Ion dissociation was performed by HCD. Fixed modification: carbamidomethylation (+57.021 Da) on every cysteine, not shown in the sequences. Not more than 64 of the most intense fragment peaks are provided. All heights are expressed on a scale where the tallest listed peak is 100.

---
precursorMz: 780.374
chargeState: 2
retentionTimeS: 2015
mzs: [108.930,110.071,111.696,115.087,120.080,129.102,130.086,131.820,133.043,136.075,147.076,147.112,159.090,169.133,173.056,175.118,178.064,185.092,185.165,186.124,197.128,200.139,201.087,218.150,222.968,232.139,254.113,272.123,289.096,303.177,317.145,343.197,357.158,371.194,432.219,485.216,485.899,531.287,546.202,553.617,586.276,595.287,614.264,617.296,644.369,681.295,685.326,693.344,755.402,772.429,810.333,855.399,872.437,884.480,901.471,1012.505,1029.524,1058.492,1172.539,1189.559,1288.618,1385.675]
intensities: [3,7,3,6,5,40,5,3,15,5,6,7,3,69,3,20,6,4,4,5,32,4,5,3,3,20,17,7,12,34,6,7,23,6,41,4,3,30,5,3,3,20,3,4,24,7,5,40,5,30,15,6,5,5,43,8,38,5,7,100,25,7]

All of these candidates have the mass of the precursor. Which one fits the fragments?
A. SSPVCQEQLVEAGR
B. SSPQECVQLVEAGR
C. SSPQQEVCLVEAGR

A, namely SSPVCQEQLVEAGR.

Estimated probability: 0.99
Matched peaks:
* 133.043 = C(cam) immonium
* 147.076 = a2
* 169.133 = int PV-CO
* 175.118 = y1
* 185.092 = int SP
* 197.128 = int PV
* 201.087 = int EA
* 232.139 = y2
* 254.113 = b3-H2O
* 272.123 = b3
* 289.096 = int CQ
* 303.177 = y3
* 343.197 = a4
* 357.158 = int PVC
* 371.194 = b4
* 432.219 = y4
* 485.216 = int PVCQ
* 531.287 = y5
* 586.276 = y10-H2O²⁺
* 595.287 = y10²⁺
* 644.369 = y6
* 693.344 = y12²⁺
* 755.402 = y7-NH3
* 772.429 = y7
* 901.471 = y8
* 1012.505 = y9-NH3
* 1029.524 = y9
* 1172.539 = y10-NH3
* 1189.559 = y10
* 1288.618 = y11
* 1385.675 = y12